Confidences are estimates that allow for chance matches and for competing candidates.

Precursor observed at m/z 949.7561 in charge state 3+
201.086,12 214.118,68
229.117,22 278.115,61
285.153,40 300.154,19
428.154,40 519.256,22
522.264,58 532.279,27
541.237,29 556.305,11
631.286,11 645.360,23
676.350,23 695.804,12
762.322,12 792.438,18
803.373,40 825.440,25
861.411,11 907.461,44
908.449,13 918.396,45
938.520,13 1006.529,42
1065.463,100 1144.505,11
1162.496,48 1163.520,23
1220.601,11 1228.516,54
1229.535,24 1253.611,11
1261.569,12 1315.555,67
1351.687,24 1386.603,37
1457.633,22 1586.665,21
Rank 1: unknown
Observed mass: 2846.246 Da

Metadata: The origin of the sample is Phormidium sp. OSCR. Experimental condition: material: cell pellet; treatment: 13C-bicarbonate (2% 13C); setting: stirred photobioreactor, 16:8 h light:dark. The proteins were cleaved with trypsin. Note that the data were acquired on Q Exactive with HCD fragmentation.